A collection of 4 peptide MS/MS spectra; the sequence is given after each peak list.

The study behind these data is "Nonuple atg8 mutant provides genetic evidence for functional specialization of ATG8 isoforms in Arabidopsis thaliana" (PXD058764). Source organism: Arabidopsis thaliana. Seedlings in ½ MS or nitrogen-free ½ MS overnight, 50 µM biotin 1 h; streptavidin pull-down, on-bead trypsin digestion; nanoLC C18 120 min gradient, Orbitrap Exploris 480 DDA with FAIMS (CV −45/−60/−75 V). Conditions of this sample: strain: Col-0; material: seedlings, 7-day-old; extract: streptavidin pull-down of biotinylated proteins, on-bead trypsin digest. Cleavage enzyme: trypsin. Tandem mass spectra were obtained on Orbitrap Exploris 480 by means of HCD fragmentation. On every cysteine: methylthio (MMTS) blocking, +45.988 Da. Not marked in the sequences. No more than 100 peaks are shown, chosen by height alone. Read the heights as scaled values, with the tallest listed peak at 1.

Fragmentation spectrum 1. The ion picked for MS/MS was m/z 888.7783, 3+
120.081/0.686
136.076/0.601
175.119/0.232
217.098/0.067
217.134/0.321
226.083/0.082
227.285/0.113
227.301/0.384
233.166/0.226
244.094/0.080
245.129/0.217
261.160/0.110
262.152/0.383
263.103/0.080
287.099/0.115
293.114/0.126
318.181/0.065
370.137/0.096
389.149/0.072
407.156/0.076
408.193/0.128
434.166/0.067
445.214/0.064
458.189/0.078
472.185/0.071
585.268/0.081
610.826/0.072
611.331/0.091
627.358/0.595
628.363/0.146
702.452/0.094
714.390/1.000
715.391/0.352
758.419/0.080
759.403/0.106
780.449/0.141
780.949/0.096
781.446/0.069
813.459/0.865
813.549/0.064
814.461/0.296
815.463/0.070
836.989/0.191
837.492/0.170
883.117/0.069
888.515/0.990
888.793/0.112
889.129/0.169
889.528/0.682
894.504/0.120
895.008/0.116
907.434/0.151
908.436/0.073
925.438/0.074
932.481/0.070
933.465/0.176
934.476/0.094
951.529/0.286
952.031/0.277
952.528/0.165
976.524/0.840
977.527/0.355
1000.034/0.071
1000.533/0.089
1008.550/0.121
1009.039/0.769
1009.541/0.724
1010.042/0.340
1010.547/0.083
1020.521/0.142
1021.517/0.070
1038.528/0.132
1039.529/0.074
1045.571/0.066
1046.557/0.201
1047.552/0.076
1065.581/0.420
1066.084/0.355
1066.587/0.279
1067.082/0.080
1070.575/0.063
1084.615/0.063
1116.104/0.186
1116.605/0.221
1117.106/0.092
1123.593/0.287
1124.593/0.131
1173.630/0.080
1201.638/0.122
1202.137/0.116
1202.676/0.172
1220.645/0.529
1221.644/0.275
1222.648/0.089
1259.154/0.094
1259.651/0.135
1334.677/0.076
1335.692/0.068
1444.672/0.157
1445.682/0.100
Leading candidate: IFGGSFGGTTLYENPFYVSPNQIR
Probability correct: 99%
Theoretical neutral mass: 2663.3020 Da
Precursor mass error: +4.2 ppm
Matched intensity: 48%
Cleavages seen: 12 of 23
Order taken from the database: I1-F2, G4-T10, Y12-E13, P20-I23
Ions assigned:
| m/z | ion |
|---|---|
| 120.081 | imm. F |
| 136.076 | imm. Y |
| 175.119 | y1 |
| 217.134 | internal PF-CO |
| 226.083 | internal EN-H2O |
| 233.166 | a2 |
| 244.094 | internal EN |
| 245.129 | internal PF |
| 261.160 | b2 |
| 293.114 | internal YE |
| 318.181 | b3 |
| 389.149 | internal YEN-H2O |
| 407.156 | internal YEN |
| 408.193 | internal PFY |
| 610.826 | y10^2 |
| 611.331 | y10^2+i |
| 627.358 | y5 |
| 628.363 | y5+i |
| 714.390 | y6 |
| 715.391 | y6+i |
| 813.459 | y7 |
| 814.461 | y7+i |
| 815.463 | y7+2i |
| 907.434 | b10-H2O |
| 908.436 | b10-H2O+i |
| 925.438 | b10 |
| 976.524 | y8 |
| 977.527 | y8+i |
| 1020.521 | b11-H2O |
| 1021.517 | b11-H2O+i |
| 1038.528 | b11 |
| 1039.529 | b11+i |
| 1123.593 | y9 |
| 1124.593 | y9+i |
| 1220.645 | y10 |
| 1221.644 | y10+i |
| 1222.648 | y10+2i |
| 1334.677 | y11 |
| 1444.672 | b14 |
| 1445.682 | b14+i |

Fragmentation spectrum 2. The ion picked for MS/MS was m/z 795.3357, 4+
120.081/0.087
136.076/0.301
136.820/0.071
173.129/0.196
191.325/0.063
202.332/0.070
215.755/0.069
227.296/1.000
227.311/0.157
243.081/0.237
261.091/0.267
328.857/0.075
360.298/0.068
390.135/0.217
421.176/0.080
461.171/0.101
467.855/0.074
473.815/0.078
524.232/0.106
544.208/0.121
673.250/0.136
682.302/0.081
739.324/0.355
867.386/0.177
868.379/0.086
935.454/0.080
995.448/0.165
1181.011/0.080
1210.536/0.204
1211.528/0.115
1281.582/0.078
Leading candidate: [Acetyl]-SMEATELQDLSDDADYAASQQQGSASMMR
Probability correct: 90%
Theoretical neutral mass: 3177.3173 Da
Precursor mass error: -1.1 ppm
Matched intensity: 53%
Cleavages seen: 10 of 28
Order taken from the database: S1-M2, T5-A17, S19-Q20, S24-A25, S26-R29
Ions assigned:
| m/z | ion |
|---|---|
| 136.076 | imm. Y |
| 243.081 | b2-H2O |
| 261.091 | b2 |
| 390.135 | b3 |
| 421.176 | internal ADYA |
| 461.171 | b4 |
| 524.232 | y4 |
| 544.208 | b5-H2O |
| 673.250 | b6-H2O |
| 682.302 | y6 |
| 739.324 | y7 |
| 867.386 | y8 |
| 995.448 | y9 |
| 1210.536 | y11 |
| 1281.582 | y12 |

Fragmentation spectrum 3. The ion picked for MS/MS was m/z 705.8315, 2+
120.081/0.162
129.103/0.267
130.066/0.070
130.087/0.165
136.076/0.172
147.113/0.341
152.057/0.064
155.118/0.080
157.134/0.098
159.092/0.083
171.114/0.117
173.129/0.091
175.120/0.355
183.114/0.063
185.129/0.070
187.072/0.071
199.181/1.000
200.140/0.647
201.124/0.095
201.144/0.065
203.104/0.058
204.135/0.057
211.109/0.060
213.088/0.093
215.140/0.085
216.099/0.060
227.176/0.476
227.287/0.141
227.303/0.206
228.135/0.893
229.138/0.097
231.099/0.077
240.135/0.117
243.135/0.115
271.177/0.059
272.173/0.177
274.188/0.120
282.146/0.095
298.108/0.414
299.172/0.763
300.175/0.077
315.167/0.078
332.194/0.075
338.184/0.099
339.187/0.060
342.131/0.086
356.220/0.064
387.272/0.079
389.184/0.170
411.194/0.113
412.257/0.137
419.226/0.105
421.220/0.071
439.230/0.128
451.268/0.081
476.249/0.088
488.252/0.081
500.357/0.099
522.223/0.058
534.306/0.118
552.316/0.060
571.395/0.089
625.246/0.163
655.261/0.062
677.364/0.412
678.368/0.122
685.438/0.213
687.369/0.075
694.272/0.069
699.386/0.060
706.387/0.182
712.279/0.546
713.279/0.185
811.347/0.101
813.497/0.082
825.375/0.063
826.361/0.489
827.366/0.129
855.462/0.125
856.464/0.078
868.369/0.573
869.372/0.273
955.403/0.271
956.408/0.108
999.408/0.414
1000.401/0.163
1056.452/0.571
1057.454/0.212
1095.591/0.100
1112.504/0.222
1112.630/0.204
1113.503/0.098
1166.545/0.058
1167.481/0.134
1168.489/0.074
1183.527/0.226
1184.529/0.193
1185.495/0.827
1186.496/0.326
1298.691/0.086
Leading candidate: NLALMGVSCGSQGK
Probability correct: 99%
Theoretical neutral mass: 1409.6465 Da
Precursor mass error: +1.4 ppm
Matched intensity: 39%
Cleavages seen: 12 of 13
Order taken from the database: N1-L2
Ions assigned:
| m/z | ion |
|---|---|
| 129.103 | y1-H2O |
| 130.087 | y1-NH3 |
| 147.113 | y1 |
| 200.140 | a2 |
| 201.144 | a2+i |
| 204.135 | y2 |
| 211.109 | b2-NH3 |
| 228.135 | b2 |
| 229.138 | b2+i |
| 271.177 | a3 |
| 282.146 | b3-NH3 |
| 299.172 | b3 |
| 300.175 | b3+i |
| 315.167 | y3-NH3 |
| 332.194 | y3 |
| 412.257 | b4 |
| 419.226 | y4 |
| 476.249 | y5 |
| 625.246 | y6 |
| 694.272 | y7-H2O |
| 699.386 | b7 |
| 712.279 | y7 |
| 713.279 | y7+i |
| 811.347 | y8 |
| 868.369 | y9 |
| 869.372 | y9+i |
| 999.408 | y10 |
| 1112.504 | y11 |
| 1113.503 | y11+i |
| 1183.527 | y12 |
| 1184.529 | y12+i |

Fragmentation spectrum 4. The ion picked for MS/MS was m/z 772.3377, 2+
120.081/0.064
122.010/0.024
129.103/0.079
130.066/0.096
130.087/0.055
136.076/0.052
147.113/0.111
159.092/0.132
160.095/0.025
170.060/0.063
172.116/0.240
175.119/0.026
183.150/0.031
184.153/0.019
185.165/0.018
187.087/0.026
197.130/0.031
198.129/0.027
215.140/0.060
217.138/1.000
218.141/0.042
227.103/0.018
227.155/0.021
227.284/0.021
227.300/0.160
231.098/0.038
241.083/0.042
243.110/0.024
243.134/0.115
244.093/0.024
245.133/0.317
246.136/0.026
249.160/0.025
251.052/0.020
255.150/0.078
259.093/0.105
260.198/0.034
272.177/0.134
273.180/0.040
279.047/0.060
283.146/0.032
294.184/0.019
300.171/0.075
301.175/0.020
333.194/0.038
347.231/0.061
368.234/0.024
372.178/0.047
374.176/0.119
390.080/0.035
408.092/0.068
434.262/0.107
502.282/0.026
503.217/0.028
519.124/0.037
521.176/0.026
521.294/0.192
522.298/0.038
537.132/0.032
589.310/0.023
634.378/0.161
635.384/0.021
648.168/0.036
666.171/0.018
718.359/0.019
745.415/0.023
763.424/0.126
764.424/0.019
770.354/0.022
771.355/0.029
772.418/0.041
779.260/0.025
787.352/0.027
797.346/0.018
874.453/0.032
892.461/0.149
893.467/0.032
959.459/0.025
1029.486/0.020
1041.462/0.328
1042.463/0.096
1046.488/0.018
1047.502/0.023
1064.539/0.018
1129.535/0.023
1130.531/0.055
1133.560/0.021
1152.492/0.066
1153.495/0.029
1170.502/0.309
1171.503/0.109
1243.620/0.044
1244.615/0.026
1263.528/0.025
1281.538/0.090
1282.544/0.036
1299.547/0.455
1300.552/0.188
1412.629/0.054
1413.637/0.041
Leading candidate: MLEECEELSSSLK
Probability correct: 99%
Theoretical neutral mass: 1542.6616 Da
Precursor mass error: -0.5 ppm
Matched intensity: 70%
Cleavages seen: 12 of 12
Order taken from the database: none
Ions assigned:
| m/z | ion |
|---|---|
| 129.103 | y1-H2O |
| 130.087 | y1-NH3 |
| 147.113 | y1 |
| 215.140 | internal LE-CO |
| 217.138 | a2 |
| 218.141 | a2+i |
| 231.098 | internal EE-CO |
| 241.083 | internal EE-H2O |
| 243.134 | internal LE |
| 245.133 | b2 |
| 246.136 | b2+i |
| 251.052 | internal EC-CO |
| 259.093 | internal EE |
| 260.198 | y2 |
| 279.047 | internal EC |
| 347.231 | y3 |
| 372.178 | internal LEE |
| 374.176 | b3 |
| 390.080 | internal EEC-H2O |
| 408.092 | internal EEC |
| 434.262 | y4 |
| 503.217 | b4 |
| 521.176 | internal LEEC |
| 521.294 | y5 |
| 522.298 | y5+i |
| 537.132 | internal EECE |
| 634.378 | y6 |
| 635.384 | y6+i |
| 745.415 | y7-H2O |
| 763.424 | y7 |
| 764.424 | y7+i |
| 874.453 | y8-H2O |
| 892.461 | y8 |
| 893.467 | y8+i |
| 1041.462 | y9 |
| 1042.463 | y9+i |
| 1152.492 | y10-H2O |
| 1153.495 | y10-H2O+i |
| 1170.502 | y10 |
| 1171.503 | y10+i |
| 1281.538 | y11-H2O |
| 1282.544 | y11-H2O+i |
| 1299.547 | y11 |
| 1300.552 | y11+i |
| 1412.629 | y12 |
| 1413.637 | y12+i |